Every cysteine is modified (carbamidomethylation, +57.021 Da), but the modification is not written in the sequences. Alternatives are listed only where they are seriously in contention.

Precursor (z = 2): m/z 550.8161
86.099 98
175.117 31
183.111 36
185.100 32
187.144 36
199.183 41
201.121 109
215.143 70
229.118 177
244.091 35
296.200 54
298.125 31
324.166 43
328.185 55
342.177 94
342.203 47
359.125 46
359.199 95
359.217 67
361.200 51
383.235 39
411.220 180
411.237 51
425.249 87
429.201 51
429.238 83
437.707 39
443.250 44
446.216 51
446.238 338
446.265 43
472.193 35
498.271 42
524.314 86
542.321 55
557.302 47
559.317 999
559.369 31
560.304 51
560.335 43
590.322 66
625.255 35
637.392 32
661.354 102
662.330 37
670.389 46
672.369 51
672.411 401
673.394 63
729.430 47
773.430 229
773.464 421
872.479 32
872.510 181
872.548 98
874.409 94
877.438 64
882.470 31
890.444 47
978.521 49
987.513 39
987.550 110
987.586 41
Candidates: {"LDVTILSPSR": 0.99}
Mods: none; Molecular formula: C48H85N13O16; Calculated mass: 1099.6237 Da; Backbone bonds with an ion: 8 of 9; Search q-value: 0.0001; Organism: Homo sapiens; Observed mass: 1099.618 Da; Order not shown by the fragments: P8-S9
Peak labels:
86.10: L/I immonium
175.12: y1
201.12: a2
229.12: b2
328.19: b3
342.18: y3-NH3
359.20: y3
411.22: b4-H2O
429.20: y4-NH3
429.24: b4
446.24: y4
524.31: b5-H2O
542.32: b5
559.32: y5
637.39: b6-H2O
672.41: y6
773.46: y7
872.51: y8
987.55: y9

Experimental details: The sample derives from Homo sapiens. The digestion used trypsin. Spectra from TripleTOF 5600.